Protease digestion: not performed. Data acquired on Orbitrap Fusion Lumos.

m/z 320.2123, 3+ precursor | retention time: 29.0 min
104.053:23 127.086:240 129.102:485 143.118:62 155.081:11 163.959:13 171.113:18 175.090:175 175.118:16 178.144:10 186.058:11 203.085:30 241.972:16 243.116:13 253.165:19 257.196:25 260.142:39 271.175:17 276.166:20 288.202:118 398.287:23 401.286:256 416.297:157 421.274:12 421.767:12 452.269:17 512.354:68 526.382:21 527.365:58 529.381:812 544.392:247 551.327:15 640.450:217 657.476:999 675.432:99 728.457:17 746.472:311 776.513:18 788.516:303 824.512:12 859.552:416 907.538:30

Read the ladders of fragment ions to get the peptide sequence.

Neutral mass 957.615 Da (precursor m/z 320.2123, 3+).

Beginning at water plus a proton (19.018), read the y ions from the C-terminus:
y2 288.202: +269.184 = a gap consistent with L/I + R
y3 401.286: +113.084 = L/I
y4 529.381: +128.095 = K
y5 657.476: +128.095 = K
y6 788.516: +131.040 = M
y7 859.552: +71.036 = A
Remaining mass between the last y ion and MH+: 99.07 = V

These steps get as far as VAMKKL{269.184}, leaving the gaps open. L is written for L/I.

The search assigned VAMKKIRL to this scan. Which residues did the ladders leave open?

The gap of 269.184 is RL, calculated 269.185.
The whole peptide comes to 957.616 Da, against 957.615 measured.

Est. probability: 99%
Fragment annotation:
104.053	imm. M
143.118	a2
171.113	b2
175.090	internal AM-CO
203.085	internal AM
257.196	internal KK
260.142	internal MK
271.175	y2-NH3
288.202	y2
398.287	internal KIR
401.286	y3
421.767	y7-NH3^2+
512.354	y4-NH3
526.382	internal KKIR
529.381	y4
640.450	y5-NH3
657.476	y5
788.516	y6
859.552	y7